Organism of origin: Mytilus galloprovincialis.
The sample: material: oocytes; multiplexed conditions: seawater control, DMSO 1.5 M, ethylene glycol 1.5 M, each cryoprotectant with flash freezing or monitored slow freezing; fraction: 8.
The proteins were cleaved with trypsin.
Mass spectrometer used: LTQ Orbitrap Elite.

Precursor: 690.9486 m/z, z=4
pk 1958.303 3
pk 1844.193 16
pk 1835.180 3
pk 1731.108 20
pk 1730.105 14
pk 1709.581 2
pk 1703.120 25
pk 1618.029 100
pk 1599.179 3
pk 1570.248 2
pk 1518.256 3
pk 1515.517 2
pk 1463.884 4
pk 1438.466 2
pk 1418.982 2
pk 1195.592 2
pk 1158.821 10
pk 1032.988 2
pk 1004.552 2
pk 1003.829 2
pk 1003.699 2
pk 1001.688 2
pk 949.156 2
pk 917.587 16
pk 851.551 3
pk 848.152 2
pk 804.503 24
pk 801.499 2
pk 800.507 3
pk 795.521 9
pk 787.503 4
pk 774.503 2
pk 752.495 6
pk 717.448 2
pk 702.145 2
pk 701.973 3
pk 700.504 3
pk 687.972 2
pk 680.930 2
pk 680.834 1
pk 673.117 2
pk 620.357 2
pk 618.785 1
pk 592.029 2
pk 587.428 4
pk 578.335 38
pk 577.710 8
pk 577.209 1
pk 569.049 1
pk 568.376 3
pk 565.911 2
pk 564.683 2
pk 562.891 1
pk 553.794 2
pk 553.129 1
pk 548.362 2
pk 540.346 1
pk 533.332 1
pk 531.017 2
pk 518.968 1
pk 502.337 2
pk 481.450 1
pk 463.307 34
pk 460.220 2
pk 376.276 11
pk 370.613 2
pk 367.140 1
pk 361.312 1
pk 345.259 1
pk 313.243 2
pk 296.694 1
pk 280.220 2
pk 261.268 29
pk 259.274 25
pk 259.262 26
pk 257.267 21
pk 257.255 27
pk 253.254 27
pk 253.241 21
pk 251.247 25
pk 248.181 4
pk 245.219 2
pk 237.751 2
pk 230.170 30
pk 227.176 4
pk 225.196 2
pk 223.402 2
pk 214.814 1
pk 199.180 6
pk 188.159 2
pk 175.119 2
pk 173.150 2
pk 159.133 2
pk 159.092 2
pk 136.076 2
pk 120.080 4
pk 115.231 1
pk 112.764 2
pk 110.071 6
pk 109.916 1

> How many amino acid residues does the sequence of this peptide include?
The peptide is 16 residues long.

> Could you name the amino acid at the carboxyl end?
Lysine, i.e. K.

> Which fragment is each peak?
y1 at 376.276 | y2 at 463.307 | y3 at 578.335 | y5 at 804.503 | y6 at 917.587 | b1 at 587.428 | b4 at 1158.821 | b6++ at 701.973 | b7++ at 752.495 | b8 at 1618.029 | b9 at 1731.108 | b9+++ at 577.710 | b10 at 1844.193 | b8-H2O++ at 800.507 | a9 at 1703.120 | internal LI-CO at 199.180 | internal LI at 227.176 | internal PFTN at 460.220 | F immonium at 120.080 | cleaved tag at 230.170

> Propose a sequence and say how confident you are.
[+229.1629]-K[+229.1629]ITK[+229.1629]PFTNLIIILDSK[+229.1629] - firm

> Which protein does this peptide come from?
Solute carrier family 34 (Sodium-dependent phosphate cotransporter) (MGAL_10B034196, A0A8B6CZV6), residues 245 to 260.

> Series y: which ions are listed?
y1, y2, y3, y5 and y6.

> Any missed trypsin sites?
Missed after K1; count 1.